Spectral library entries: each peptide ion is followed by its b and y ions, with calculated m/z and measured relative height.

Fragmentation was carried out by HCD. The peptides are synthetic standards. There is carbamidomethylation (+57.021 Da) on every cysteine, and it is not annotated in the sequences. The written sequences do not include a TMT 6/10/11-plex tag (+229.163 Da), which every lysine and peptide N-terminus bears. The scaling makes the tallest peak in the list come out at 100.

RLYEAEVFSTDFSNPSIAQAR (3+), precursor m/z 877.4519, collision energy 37
175.119 (27%)[y1] 193.639 (2%)[b1²⁺] 246.156 (8%)[y2]
331.713 (2%)[b3²⁺] 371.714 (7%)[y7²⁺] 374.215 (5%)[y3]
386.271 (5%)[b1] 396.234 (15%)[b4²⁺] 431.753 (8%)[b5²⁺]
445.252 (21%)[y4] 496.274 (100%)[b6²⁺] 545.808 (50%)[b7²⁺]
558.336 (16%)[y5] 619.343 (27%)[b8²⁺] 645.368 (23%)[y6]
662.419 (2%)[b3] 662.859 (16%)[b9²⁺] 713.382 (3%)[b10²⁺]
742.421 (91%)[y7] 770.896 (63%)[b11²⁺] 791.461 (10%)[b4]
844.430 (7%)[b12²⁺] 856.464 (32%)[y8] 862.498 (8%)[b5]
887.946 (5%)[b13²⁺] 943.496 (43%)[y9] 944.968 (6%)[b14²⁺]
991.541 (58%)[b6] 1090.564 (49%)[y10] 1205.591 (16%)[y11]
1228.618 (2%)[b20²⁺] 1237.678 (17%)[b8] 1306.639 (13%)[y12]
1324.710 (4%)[b9] 1393.671 (12%)[y13] 1540.785 (19%)[b11]

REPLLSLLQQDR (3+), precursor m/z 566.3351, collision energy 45
175.119 (100%)[y1] 193.639 (36%)[b1²⁺] 258.161 (20%)[b2²⁺]
290.146 (10%)[y2] 306.687 (29%)[b3²⁺] 363.229 (27%)[b4²⁺]
386.271 (18%)[b1] 418.204 (18%)[y3] 419.771 (21%)[b5²⁺]
463.287 (47%)[b6²⁺] 515.314 (11%)[b2] 519.829 (21%)[b7²⁺]
546.263 (37%)[y4] 576.371 (6%)[b8²⁺] 612.367 (6%)[b3]
640.400 (2%)[b9²⁺] 659.347 (46%)[y5] 725.451 (18%)[b4]
772.431 (19%)[y6] 838.535 (7%)[b5] 859.463 (43%)[y7]
925.567 (17%)[b6] 972.547 (15%)[y8] 1038.651 (7%)[b7]
1085.631 (3%)[y9] 1151.735 (1%)[b8] 1182.684 (10%)[y10]
1311.727 (1%)[y11]

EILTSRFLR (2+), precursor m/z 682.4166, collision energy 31
175.119 (100%)[y1] 288.203 (6%)[y2] 359.213 (78%)[b1]
435.271 (22%)[y3] 465.285 (11%)[b6²⁺] 472.297 (33%)[b2]
503.314 (61%)[y8²⁺] 538.819 (6%)[b7²⁺] 585.381 (22%)[b3]
595.361 (39%)[b8²⁺] 678.405 (17%)[y5] 686.429 (11%)[b4]
779.452 (17%)[y6] 892.536 (28%)[y7] 929.562 (11%)[b6]
1005.620 (39%)[y8] 1076.630 (11%)[b7] 1189.714 (72%)[b8]

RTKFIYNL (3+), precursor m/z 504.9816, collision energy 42
132.102 (46%)[y1] 193.639 (15%)[b1²⁺] 246.145 (22%)[y2]
386.271 (16%)[b1] 422.792 (27%)[b3²⁺] 487.319 (43%)[b2]
496.326 (100%)[b4²⁺] 552.868 (84%)[b5²⁺] 564.337 (9%)[y7²⁺]
634.400 (38%)[b6²⁺] 691.421 (28%)[b7²⁺] 1104.729 (3%)[b5]

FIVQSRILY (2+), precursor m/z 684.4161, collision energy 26
182.081 (2%)[y1] 295.165 (10%)[y2] 377.239 (28%)[b1]
480.795 (33%)[b6²⁺] 490.323 (21%)[b2] 537.337 (19%)[b7²⁺]
589.391 (18%)[b3] 593.879 (100%)[b8²⁺] 651.382 (7%)[y5]
717.450 (18%)[b4] 779.441 (13%)[y6] 804.482 (3%)[b5]
878.509 (29%)[y7] 991.594 (32%)[y8]